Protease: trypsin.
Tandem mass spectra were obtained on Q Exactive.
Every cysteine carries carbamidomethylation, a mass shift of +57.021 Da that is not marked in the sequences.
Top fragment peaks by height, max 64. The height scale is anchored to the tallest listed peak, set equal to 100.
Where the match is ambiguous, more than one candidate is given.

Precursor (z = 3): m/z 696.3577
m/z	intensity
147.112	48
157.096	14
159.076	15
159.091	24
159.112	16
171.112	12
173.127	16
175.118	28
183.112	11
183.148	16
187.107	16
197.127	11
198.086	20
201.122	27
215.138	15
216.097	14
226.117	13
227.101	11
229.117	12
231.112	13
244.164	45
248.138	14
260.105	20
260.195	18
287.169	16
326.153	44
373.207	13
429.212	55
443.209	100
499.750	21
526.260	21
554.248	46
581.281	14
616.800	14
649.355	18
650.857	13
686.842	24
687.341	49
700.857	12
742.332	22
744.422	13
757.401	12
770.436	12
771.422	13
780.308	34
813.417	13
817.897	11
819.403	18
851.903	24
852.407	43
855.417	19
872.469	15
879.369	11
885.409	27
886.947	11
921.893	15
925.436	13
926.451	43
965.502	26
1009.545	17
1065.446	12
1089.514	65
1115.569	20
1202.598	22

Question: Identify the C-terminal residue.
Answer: Lysine, K.

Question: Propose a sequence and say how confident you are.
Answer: GTGVMQIYEVQHGEAQLVK 0.98

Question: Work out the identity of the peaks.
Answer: 147.112 = y1 | 159.076 = b2 | 198.086 = b3-H2O | 216.097 = b3 | 244.164 = y4^2+ | 687.341 = b7 | 700.857 = y12^2+ | 744.422 = y7 | 757.401 = y13^2+ | 886.947 = y15^2+ | 1009.545 = y9

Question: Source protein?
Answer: Dynein axonemal assembly factor 10 (DNAAF10, A0A671X4C9), residues 251 to 269.

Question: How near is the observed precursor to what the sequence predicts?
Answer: The theoretical m/z is 696.3579, which gives an error of -0.2 ppm.

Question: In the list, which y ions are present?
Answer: y1, y4, y7, y9, y12, y13 and y15.